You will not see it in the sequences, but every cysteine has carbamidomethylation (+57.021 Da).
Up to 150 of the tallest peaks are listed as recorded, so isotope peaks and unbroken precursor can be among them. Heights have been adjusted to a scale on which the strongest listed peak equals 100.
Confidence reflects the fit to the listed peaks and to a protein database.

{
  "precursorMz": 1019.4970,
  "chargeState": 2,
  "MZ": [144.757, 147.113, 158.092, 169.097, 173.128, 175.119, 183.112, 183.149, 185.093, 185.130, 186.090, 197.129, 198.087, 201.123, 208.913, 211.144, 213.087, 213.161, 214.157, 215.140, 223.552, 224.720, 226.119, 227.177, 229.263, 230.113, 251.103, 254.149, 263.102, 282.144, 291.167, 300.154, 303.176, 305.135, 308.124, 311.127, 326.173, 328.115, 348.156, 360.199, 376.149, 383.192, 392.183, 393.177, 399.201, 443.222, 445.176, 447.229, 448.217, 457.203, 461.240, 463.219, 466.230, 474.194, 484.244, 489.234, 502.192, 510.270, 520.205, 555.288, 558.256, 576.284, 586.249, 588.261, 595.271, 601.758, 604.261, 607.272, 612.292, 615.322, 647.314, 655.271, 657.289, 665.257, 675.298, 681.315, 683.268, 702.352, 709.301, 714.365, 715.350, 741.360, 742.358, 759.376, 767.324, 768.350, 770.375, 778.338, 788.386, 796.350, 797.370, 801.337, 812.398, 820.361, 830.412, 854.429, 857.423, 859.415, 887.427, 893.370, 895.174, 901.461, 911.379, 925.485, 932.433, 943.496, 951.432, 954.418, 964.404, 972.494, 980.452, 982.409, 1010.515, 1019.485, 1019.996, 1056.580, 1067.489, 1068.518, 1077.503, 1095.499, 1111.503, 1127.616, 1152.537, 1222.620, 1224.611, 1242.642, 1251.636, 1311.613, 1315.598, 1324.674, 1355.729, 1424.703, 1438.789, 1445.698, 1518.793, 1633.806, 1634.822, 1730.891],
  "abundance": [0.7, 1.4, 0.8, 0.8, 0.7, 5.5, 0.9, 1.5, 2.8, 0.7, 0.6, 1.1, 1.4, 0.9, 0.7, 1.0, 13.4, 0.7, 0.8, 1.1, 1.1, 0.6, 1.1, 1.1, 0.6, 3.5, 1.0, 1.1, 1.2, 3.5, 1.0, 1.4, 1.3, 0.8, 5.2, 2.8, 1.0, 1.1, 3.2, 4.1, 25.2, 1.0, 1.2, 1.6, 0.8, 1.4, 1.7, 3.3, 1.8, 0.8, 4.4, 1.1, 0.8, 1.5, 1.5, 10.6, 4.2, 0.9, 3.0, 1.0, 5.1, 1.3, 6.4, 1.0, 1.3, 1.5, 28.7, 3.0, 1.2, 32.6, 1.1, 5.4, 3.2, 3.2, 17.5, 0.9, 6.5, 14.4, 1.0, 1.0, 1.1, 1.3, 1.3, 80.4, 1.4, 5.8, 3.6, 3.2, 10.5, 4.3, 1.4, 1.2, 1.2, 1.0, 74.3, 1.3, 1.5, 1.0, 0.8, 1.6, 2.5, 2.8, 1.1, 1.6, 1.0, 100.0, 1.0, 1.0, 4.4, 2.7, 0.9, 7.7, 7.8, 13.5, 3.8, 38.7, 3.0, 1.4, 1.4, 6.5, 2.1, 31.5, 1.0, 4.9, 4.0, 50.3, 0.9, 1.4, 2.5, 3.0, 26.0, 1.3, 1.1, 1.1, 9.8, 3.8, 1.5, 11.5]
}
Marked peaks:
y1 +R 175.119
y3 +GA 303.176
y4 +G 360.199
y5 +S 447.229
y7 +PA 615.322
y8 +S 702.352
y9 +G 759.376
y10 +A 830.412
y11 +L 943.496
y12 +I 1056.580
y13 +A 1127.616
y14 +D 1242.642
y15 +L 1355.729
y16 +Y 1518.793
y17 +D 1633.806
b3 +SGY 308.124
b5 +PD 520.205
b6 +Y 683.268
b7 +L 796.350
b8 +D 911.379
b9 +A 982.409
b10 +I 1095.499
y1-NH3 158.092
y9-H2O 741.360
y10-H2O 812.398
y11-H2O 925.485
y18-NH3²⁺ 857.423
b5-H2O 502.192
b6-H2O 665.257
b7-H2O 778.338
b8-H2O 893.370
b9-H2O 964.404
a6 655.271
a9 954.418
internal PA 169.097
internal SP 185.093
internal AI 185.130
internal PD 213.087
internal IL 227.177
internal LDA 300.154
internal YPD 376.149
internal DYL 392.183
internal YLDA 463.219
internal PDYL 489.234
internal PDYLD 604.261
internal PDYLDA 675.298
y17 iso1 1634.822
Candidate peptides:
  SGYPDYLDAILAGSPASGGAR (confidence 99%)
PTMs: none | Monoisotopic mass: 2036.9803 Da | Precursor error: -0.4 ppm | Backbone bonds with an ion: 16 of 20 | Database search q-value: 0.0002

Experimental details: Organism of origin: Verticillium dahliae JR2. The sample: strain: JR2; material: mycelium; medium: simulated xylem medium; time: 2 days; extract: GFP pull-down eluate. Digested with trypsin. The mass spectrometer was Q Exactive HF. Multiply charged fragments may be listed at their singly charged m/z, since the data were charge-deconvoluted.